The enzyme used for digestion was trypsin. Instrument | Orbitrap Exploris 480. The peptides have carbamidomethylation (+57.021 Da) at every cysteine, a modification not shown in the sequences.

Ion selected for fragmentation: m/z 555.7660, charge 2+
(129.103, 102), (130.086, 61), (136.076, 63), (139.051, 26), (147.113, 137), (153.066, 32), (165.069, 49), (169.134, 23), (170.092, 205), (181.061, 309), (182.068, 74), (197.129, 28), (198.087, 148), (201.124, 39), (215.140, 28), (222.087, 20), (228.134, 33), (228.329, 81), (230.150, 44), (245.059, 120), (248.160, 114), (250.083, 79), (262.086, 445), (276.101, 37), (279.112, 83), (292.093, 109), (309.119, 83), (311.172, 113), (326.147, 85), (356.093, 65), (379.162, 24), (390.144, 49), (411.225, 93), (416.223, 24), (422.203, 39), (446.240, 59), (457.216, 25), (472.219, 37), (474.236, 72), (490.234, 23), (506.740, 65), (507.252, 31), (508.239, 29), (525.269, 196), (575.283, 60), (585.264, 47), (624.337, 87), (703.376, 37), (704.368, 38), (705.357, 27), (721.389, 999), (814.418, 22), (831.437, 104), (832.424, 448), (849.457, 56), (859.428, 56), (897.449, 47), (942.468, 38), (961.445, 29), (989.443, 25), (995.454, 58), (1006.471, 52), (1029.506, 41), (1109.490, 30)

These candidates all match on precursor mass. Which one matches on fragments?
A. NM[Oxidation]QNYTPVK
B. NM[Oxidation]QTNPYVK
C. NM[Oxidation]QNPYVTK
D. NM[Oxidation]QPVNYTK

D
Count the b and y ions that match: 5 for A, 5 for B, 6 for C and 9 for D.

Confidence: secure
Peak annotations: y1-H2O+ = 129.10, y1-NH3+ = 130.09, imm(Y) = 136.08, y1+ = 147.11, int. PV-CO = 169.13, int. PV = 197.13, b2-CH4SO+ = 198.09, y2-H2O+ = 230.15, b2-NH3+ = 245.06, y2+ = 248.16, b2+ = 262.09, int. M[Oxidation]Q = 276.10, int. PVN = 311.17, b3-CH4SO+ = 326.15, int. NYT = 379.16, b3+ = 390.14, y3+ = 411.23, y7-H2O++ = 416.22, int. PVNY = 474.24, y8-NH3++ = 490.23, y4-NH3+ = 508.24, y4+ = 525.27, int. PVNYT = 575.28, y5+ = 624.34, y6-H2O+ = 703.38, y6-NH3+ = 704.37, y6+ = 721.39, y7-H2O+ = 831.44, y7-NH3+ = 832.42, y7+ = 849.46